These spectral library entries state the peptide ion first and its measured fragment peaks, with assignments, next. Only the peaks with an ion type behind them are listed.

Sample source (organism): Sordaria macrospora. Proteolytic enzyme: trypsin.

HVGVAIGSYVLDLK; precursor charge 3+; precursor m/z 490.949
<pre>
(110.071 142) <immonium H>
(117.066 21) <int. GS-28>
(129.102 107) <y1-18>
(130.086 54) <y1-17>
(136.076 427) <immonium Y>
(145.061 23) <int. GS>
(147.113 133) <y1>
(171.113 16) <int. VA>
(185.165 19) <int. VL-28>
(201.123 29) <int. LD-28>
(209.139 121) <a2>
(213.160 22) <int. VL>
(223.107 111) <int. SY-28>
(229.119 28) <int. LD>
(235.144 77) <int. YV-28>
(237.134 206) <b2>
(242.187 34) <y2-18>
(251.103 52) <int. SY>
(260.197 361) <y2>
(263.139 53) <int. YV>
(276.145 29) <b3-18>
(290.113 69) <int. GSY-18>
(294.155 43) <b3>
(308.124 43) <int. GSY>
(317.688 17) <b7^2>
(328.185 106) <int. VLD>
(350.170 29) <int. SYV>
(375.224 168) <y3>
(393.224 208) <b4>
(407.191 41) <int. GSYV>
(419.241 16) <y7^2>
(436.265 139) <a5>
(438.745 24) <y8-18^2>
(464.261 999) <b5>
(470.296 20) <y4-18>
(488.308 321) <y4>
(549.351 48) <a6>
(577.346 150) <b6>
(587.377 375) <y5>
(634.366 139) <b7>
(703.386 117) <b8-18>
(721.398 98) <b8>
(750.439 199) <y6>
(837.472 98) <y7>
(856.472 16) <a9>
(866.451 52) <b9-18>
(876.480 136) <y8-18>
(884.466 44) <b9>
(894.491 300) <y8>
</pre>
Confidence: high, 99%

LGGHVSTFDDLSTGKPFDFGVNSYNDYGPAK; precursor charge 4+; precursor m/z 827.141
<pre>
(315.203 219) <y3>
(360.156 232) <int. PFD>
(365.193 145) <b4>
(372.225 402) <y4>
(436.267 108) <a5>
(464.264 328) <b5>
(507.226 55) <int. PFDF>
(535.289 419) <y5>
(551.296 77) <b6>
(564.247 60) <int. PFDFG>
(634.335 62) <b7-18>
(650.313 222) <y6>
(652.334 52) <b7>
(663.316 58) <int. PFDFGV>
(747.331 50) <y7-17>
(749.373 63) <b15-18^2>
(764.359 743) <y7>
(799.397 120) <b8>
(914.434 156) <b9>
(927.420 516) <y8>
(1014.453 598) <y9>
(1029.466 999) <b10>
(1080.508 53) <b21-18^2>
(1110.485 171) <y10-18>
(1128.498 932) <y10>
(1142.559 331) <b11>
(1229.569 84) <b12>
(1267.572 60) <y12-17>
(1874.890 337) <b18>
(2078.982 354) <b20>
</pre>
Confidence: high, 99%